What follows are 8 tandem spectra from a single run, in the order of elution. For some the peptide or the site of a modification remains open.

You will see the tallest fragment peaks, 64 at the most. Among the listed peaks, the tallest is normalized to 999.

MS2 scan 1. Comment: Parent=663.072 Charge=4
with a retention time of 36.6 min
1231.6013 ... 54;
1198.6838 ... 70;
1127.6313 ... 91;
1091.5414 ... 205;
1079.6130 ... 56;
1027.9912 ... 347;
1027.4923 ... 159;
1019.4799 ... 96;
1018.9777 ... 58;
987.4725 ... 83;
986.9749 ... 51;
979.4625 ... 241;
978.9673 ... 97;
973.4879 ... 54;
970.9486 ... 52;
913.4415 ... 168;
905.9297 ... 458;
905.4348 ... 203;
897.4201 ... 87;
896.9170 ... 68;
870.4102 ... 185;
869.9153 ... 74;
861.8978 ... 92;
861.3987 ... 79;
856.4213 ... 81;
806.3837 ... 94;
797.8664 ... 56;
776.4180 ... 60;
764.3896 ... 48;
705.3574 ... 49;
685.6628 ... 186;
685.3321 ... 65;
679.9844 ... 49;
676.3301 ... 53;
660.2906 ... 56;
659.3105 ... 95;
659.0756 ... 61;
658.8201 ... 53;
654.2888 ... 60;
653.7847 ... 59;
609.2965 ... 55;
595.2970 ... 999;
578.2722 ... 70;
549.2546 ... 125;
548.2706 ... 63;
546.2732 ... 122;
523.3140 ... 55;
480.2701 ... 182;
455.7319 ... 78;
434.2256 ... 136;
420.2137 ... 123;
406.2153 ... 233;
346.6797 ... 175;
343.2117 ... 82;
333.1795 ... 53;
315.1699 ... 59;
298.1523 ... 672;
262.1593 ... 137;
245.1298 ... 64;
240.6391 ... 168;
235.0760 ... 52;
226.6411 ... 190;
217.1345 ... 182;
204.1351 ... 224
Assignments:
  204.1351 y2 +GK
  333.1795 y3 +E
  434.2256 y4 +T
  548.2706 y5 +N
  676.3301 y6 +Q
  869.9153 y14^2
  905.4348 y15^2 +A
  978.9673 y16^2 +F
  1027.4923 y17^2 +P
  685.3321 y17^3
  343.2117 b3 +RVS
  480.2701 b4 +H
  240.6391 b4^2
  595.2970 b5 +D
  298.1523 b5^2
  346.6797 b6^2 +P
  420.2137 b7^2 +F
  455.7319 b8^2 +A
  856.4213 b14^2
  913.4415 b15^2 +N
  609.2965 b15^3
  986.9749 b16^2 +F
  315.1699 y3-H2O
  861.3987 y14-NH3^2
  896.9170 y15-NH3^2
  1018.9777 y17-NH3^2
  578.2722 b5-NH3
  217.1345 internal-PF-CO
  245.1298 internal-PF
  546.2732 internal-RPYE
  685.6628 y17^3 13C
  861.8978 y14-NH3^2 13C
  870.4102 y14^2 13C
  897.4201 y15-NH3^2 13C
  905.9297 y15^2 13C
  979.4625 y16^2 13C
  987.4725 b16^2 13C
  1019.4799 y17-NH3^2 13C
  1027.9912 y17^2 13C
Match: RVSHDPFAQQRPYENFQNTEGK with an M+1 precursor [uncertain, 45%]; alternatively RVSHDPFAQQRPYENFQN[+0.9840]TEGK [outside chance, 35%]; alternatively RVSHDPFAQQRPYEN[+0.9840]FQNTEGK [outside chance, 5%]
Source protein: Receptor-interacting serine/threonine-protein kinase 1 (RIPK1, Q13546)

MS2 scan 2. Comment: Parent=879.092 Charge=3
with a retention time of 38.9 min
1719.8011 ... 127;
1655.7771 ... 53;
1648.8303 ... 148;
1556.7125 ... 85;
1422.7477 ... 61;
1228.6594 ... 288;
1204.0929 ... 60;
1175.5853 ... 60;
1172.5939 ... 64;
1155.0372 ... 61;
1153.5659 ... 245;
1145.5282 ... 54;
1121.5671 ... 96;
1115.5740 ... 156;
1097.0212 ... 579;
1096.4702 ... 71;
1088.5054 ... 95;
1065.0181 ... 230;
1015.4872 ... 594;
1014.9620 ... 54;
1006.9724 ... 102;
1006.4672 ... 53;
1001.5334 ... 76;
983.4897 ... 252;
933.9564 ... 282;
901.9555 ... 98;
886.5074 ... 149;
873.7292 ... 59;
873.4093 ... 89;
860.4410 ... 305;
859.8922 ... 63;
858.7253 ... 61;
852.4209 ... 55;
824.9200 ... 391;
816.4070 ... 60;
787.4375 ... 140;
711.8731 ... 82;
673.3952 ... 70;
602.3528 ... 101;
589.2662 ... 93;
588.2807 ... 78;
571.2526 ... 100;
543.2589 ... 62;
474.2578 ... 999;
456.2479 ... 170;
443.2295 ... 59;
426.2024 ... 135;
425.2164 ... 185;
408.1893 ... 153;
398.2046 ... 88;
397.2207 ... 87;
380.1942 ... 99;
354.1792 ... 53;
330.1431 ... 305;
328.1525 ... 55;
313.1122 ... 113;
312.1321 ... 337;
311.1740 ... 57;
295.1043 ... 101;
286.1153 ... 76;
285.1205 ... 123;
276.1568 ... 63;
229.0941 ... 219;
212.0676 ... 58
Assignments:
  276.1568 y2 +EK
  474.2578 y4 +PT
  602.3528 y5 +K
  673.3952 y6 +A
  787.4375 y7 +N
  886.5074 y8 +V
  1001.5334 y9 +D
  1115.5740 y10 +N
  1228.6594 y11 +L
  1422.7477 y12 +H[+57.0215]
  711.8731 y12^2
  1648.8303 y14 +PE
  824.9200 y14^2
  860.4410 y15^2 +A
  933.9564 y16^2 +M[+15.9949]
  1015.4872 y17^2 +Y
  1097.0212 y18^2 +Y
  1153.5659 y19^2 +L
  1204.0929 y20^2 +T
  229.0941 b3 +NGG
  330.1431 b4 +T
  443.2295 b5 +L
  456.2479 y4-H2O
  816.4070 y14-NH3^2
  901.9555 y16-CH4SO^2
  983.4897 y17-CH4SO^2
  1006.9724 y17-NH3^2
  1065.0181 y18-CH4SO^2
  1088.5054 y18-NH3^2
  1121.5671 y19-CH4SO^2
  212.0676 b3-NH3
  312.1321 b4-H2O
  313.1122 b4-NH3
  425.2164 b5-H2O
  426.2024 b5-NH3
  588.2807 b6-H2O
  589.2662 b6-NH3
  873.4093 prec-NH3^3
  328.1525 internal-PTE
Match: NGGTLYYM[+15.9949]APEH[+57.0215]LNDVNAKPTEK [probable, 90%]
Share of listed intensity explained: 80% | Source protein: Receptor-interacting serine/threonine-protein kinase 1 (RIPK1, Q13546) | Residues the ladder does not order: N1-G3, P10-E11, P20-T21, E22-K23

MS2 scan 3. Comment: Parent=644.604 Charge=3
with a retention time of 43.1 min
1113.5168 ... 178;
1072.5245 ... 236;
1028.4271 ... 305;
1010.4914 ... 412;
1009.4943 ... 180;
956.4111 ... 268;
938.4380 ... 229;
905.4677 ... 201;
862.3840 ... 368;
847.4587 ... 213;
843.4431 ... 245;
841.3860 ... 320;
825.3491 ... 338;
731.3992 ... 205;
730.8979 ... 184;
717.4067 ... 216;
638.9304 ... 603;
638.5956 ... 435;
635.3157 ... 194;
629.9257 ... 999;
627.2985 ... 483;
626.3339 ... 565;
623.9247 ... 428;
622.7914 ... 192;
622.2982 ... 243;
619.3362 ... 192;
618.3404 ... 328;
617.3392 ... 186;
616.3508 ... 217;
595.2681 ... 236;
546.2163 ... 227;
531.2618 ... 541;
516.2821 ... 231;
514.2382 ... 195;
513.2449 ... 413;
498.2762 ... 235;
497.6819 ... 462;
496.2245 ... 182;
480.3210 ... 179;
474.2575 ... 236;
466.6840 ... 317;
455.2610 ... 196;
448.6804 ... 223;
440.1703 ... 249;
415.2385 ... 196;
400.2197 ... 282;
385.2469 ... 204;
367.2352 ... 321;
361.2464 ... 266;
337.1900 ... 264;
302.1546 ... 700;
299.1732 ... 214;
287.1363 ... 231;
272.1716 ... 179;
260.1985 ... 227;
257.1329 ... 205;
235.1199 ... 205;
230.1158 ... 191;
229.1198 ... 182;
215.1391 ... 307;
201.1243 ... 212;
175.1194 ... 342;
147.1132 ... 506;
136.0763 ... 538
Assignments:
  175.1194 y1 +R
  272.1716 y2 +P
  595.2681 y4 +YC[+57.0215]
  825.3491 y6 +TE
  938.4380 y7 +I
  546.2163 y8^2 +D[+37.9469]
  841.3860 b8
  497.6819 b9^2 +D[+37.9469]
  638.5956 prec-H2O^3
  638.9304 prec-NH3^3
  136.0763 immonium Y
Match: SGNRPDVDDITEYC[+57.0215]PR, carrying a calcium ion in place of two protons (+37.947 Da) at an undetermined site [uncertain, 40%]

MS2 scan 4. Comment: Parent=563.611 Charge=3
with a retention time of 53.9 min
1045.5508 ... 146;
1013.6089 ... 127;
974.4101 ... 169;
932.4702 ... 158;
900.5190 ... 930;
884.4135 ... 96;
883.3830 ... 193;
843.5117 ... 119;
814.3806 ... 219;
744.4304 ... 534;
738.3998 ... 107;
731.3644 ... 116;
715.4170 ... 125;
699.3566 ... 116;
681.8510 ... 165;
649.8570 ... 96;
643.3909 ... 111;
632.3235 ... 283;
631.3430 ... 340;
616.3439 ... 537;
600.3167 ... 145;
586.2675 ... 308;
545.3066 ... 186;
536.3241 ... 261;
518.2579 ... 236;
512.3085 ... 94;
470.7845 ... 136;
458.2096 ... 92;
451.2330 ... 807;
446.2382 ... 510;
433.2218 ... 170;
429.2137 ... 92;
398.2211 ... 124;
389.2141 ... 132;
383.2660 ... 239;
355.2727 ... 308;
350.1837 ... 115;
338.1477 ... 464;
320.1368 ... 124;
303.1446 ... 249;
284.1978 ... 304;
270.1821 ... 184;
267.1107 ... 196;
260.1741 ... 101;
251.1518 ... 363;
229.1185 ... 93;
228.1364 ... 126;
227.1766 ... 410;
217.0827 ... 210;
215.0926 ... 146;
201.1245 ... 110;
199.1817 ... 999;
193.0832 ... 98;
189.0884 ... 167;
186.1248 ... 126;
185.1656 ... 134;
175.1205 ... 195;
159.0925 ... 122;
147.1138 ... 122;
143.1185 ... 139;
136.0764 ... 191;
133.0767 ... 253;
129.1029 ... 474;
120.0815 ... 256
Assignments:
  175.1205 y1 +R
  446.2382 y4 +PSS
  545.3066 y5 +V
  616.3439 y6 +A
  715.4170 y7 +V
  458.2096 b4
  586.2675 b5 +Q
  699.3566 b6 +L
  814.3806 b7 +D
  974.4101 b8 +C[+57.0215]
  429.2137 y4-NH3
Match: M[+15.9949]QS[-18.0106]LQLDC[+57.0215]VAVPSSR [favoured, 80%]; alternatively M[+15.9949]QSLQLD[-18.0106]C[+57.0215]VAVPSSR [outside chance, 5%]
Source protein: Receptor-interacting serine/threonine-protein kinase 1 (RIPK1, Q13546)

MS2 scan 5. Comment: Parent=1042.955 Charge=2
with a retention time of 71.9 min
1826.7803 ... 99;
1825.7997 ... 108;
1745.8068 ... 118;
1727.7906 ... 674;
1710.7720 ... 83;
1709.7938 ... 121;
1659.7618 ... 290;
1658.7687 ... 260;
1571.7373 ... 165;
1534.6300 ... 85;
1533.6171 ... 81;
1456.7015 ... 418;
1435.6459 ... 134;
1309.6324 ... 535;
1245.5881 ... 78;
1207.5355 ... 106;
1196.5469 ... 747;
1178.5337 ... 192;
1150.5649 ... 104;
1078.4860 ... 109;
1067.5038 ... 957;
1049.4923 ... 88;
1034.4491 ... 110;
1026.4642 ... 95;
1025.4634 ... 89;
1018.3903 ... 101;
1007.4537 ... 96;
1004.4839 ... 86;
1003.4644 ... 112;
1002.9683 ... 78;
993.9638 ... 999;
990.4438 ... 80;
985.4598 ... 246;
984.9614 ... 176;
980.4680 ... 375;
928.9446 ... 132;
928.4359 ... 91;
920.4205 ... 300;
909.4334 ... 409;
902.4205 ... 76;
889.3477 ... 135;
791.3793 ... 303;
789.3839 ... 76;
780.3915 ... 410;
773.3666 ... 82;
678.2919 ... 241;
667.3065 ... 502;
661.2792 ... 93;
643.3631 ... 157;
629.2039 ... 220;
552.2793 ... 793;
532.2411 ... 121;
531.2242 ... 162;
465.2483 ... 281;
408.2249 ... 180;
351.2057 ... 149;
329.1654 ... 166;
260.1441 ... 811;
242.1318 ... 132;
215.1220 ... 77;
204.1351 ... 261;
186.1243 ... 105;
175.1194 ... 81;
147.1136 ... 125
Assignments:
  147.1136 y1 +K
  204.1351 y2 +G
  351.2057 y3 +F
  408.2249 y4 +G
  465.2483 y5 +G
  552.2793 y6 +S
  667.3065 y7 +D
  780.3915 y8 +L
  909.4334 y9 +E
  980.4680 y10 +A
  1067.5038 y11 +S
  1196.5469 y12 +E
  1309.6324 y13 +L
  1456.7015 y14 +F
  1571.7373 y15 +D
  1658.7687 y16 +S
  260.1441 b2 +MK
  629.2039 b5 +S[+79.9663]SD
  889.3477 b7 +FL
  1018.3903 b8 +E
  1533.6171 b13
  186.1243 y2-H2O
  1049.4923 y11-H2O
  1178.5337 y12-H2O
  1727.7906 y17-H3PO4
  928.4359 y18-H3PO4^2
  242.1318 b2-H2O
  329.1654 b3-H3PO4
  531.2242 b5-H3PO4
  678.2919 b6-H3PO4
  791.3793 b7-H3PO4
  920.4205 b8-H3PO4
  1007.4537 b9-H3PO4
  1078.4860 b10-H3PO4
  1207.5355 b11-H3PO4
  1435.6459 b13-H3PO4
  993.9638 prec-H3PO4^2
  1034.4491 prec-NH3^2
  928.9446 y18-H3PO4^2 13C
  1534.6300 b13 13C
  1659.7618 y16 13C
Match: MKS[+79.9663]SDFLESAELDSGGFGK [secure, 98%]
Share of listed intensity explained: 84% | Source protein: Receptor-interacting serine/threonine-protein kinase 1 (RIPK1, Q13546) | Residues the ladder does not order: M1-K2

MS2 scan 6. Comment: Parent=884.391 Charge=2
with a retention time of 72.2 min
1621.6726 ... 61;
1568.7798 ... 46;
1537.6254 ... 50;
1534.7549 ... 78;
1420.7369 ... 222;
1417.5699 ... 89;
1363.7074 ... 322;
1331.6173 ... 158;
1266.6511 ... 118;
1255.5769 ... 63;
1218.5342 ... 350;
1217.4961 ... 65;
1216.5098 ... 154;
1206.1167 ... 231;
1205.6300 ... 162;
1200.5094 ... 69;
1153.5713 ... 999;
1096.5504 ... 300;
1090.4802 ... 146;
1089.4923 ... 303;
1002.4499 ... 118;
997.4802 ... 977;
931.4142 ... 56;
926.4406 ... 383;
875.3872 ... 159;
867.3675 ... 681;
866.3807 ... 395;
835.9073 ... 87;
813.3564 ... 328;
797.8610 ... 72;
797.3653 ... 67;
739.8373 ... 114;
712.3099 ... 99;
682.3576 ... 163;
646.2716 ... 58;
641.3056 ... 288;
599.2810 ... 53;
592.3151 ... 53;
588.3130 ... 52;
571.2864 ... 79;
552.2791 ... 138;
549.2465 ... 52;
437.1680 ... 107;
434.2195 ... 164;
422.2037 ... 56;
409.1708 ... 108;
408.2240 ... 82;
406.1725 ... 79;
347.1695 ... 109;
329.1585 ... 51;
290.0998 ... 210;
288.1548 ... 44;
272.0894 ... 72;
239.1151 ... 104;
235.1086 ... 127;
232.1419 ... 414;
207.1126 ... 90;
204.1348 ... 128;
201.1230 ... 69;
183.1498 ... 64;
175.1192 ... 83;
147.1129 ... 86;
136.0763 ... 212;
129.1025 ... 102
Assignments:
  147.1129 y1 +K
  204.1348 y2 +G
  408.2240 y4 +GF
  552.2791 y6 +SG
  931.4142 y9 +ELD[+21.9819]
  1002.4499 y10 +A
  1089.4923 y11 +S
  1218.5342 y12 +E
  1331.6173 y13 +L
  739.8373 y14^2 +F
  797.3653 y15^2 +D
  290.0998 b3 +SSD
  437.1680 b4 +F
  1216.5098 b11
  1417.5699 b14 +SGG
  1621.6726 b16 +FG
  129.1025 y1-H2O
  1200.5094 y12-H2O
  272.0894 b3-H2O
  409.1708 a4
  875.3872 prec-H2O^2
  797.8610 y15^2 13C
Match: SSDFLESAELDSGGFGK with a sodium ion in place of a proton (+21.982 Da); the site is not settled [probable, 90%]
Source protein: Receptor-interacting serine/threonine-protein kinase 1 (RIPK1, Q13546)

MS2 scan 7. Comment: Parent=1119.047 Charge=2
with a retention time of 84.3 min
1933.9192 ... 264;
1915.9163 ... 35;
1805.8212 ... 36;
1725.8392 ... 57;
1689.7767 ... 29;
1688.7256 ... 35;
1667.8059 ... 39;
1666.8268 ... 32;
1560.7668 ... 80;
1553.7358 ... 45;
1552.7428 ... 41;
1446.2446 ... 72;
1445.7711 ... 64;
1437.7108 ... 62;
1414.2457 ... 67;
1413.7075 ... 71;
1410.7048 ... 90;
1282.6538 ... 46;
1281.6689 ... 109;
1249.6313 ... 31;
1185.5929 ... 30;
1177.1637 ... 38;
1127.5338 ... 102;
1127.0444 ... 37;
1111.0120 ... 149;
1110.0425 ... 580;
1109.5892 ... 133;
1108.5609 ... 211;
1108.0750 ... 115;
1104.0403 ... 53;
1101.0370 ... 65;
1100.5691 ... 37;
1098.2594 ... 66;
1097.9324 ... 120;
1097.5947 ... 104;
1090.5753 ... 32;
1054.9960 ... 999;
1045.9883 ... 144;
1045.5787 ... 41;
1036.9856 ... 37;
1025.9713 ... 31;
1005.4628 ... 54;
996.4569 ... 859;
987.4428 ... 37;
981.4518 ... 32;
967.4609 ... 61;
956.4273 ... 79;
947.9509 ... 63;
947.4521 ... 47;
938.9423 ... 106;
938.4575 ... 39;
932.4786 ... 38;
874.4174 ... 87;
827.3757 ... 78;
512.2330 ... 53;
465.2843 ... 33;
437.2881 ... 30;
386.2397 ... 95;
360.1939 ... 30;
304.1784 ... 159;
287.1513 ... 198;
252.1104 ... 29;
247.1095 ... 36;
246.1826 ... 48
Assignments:
  246.1826 y2 +VK
  512.2330 y4 +ED[+21.9819]
  827.3757 y7 +SVE
  956.4273 y8 +E
  1689.7767 y14
  1933.9192 y16 +PF
  967.4609 y16^2
  304.1784 b2 +FR
  1281.6689 b10
  1410.7048 b11 +E
  1725.8392 b14 +SVE
  996.4569 b16^2 +ED[+21.9819]
  1045.9883 b17^2 +V
  1915.9163 y16-H2O
  287.1513 b2-NH3
  987.4428 b16-H2O^2
  1036.9856 b17-H2O^2
  1110.0425 prec-H2O^2
Match: FRPFYLSQLEESVEEDVK plus a sodium ion in place of a proton (+21.982 Da), site not determined [uncertain, 40%]

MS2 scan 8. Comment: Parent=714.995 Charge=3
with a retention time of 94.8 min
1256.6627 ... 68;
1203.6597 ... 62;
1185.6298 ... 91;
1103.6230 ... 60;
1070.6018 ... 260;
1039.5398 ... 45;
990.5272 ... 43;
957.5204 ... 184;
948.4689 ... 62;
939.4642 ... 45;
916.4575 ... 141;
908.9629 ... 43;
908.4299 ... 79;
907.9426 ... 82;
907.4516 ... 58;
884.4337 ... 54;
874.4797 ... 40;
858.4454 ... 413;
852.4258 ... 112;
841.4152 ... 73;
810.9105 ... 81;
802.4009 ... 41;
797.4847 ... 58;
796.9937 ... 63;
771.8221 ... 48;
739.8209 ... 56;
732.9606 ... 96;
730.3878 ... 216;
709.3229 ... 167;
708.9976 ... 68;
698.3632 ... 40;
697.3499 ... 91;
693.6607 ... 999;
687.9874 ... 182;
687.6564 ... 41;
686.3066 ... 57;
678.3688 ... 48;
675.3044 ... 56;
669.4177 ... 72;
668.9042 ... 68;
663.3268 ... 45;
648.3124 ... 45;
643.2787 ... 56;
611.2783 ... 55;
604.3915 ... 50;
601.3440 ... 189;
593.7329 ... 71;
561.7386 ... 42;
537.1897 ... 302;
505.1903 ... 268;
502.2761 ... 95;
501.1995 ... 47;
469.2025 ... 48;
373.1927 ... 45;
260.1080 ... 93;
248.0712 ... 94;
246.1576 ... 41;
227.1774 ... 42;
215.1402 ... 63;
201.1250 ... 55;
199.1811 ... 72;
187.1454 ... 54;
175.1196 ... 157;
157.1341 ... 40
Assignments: no assignments
Match: no peptide assigned

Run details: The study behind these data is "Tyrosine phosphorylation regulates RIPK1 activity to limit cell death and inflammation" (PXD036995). Biological source: Homo sapiens. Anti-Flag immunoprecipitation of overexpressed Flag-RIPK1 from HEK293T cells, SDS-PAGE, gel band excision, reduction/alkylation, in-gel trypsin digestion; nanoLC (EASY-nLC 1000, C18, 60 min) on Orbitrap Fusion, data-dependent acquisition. enzyme=trypsin. Setup: Orbitrap Fusion, HCD.